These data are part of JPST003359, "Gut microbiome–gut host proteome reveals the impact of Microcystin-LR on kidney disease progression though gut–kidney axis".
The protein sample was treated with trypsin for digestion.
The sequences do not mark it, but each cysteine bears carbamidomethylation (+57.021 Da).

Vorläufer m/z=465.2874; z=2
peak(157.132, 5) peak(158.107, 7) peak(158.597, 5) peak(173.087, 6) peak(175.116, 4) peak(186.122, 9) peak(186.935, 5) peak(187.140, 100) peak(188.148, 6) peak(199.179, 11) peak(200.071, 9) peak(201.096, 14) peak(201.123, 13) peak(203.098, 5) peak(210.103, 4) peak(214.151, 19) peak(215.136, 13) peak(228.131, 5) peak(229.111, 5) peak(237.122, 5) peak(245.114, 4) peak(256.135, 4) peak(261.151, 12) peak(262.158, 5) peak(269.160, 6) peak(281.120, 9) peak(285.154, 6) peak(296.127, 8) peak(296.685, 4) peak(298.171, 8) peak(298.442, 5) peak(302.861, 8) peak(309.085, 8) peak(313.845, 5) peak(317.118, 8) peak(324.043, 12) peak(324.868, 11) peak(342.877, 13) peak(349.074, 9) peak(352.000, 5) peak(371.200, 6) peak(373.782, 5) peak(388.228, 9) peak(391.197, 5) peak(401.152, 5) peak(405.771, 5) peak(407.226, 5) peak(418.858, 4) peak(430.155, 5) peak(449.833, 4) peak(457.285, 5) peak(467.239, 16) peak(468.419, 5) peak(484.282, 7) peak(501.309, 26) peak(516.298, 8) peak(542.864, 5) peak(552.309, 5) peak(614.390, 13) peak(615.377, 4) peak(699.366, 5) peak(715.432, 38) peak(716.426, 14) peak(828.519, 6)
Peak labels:
* 175.116 = y_1
* 187.140 = a_2
* 215.136 = b_2
* 298.171 = b_3-18
* 371.200 = y_3-17
* 388.228 = y_3
* 484.282 = y_4-17
* 501.309 = y_4
* 614.390 = y_5
* 715.432 = y_6
* 828.519 = y_7
Putative IDs: {"TLTLLNVR": "99%"}
PTMs: none
Elemental formula: C41H76N12O12
Calculated mass: 928.5706 Da
Intensity explained: 38%
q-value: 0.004
Order taken from the database: N6-V7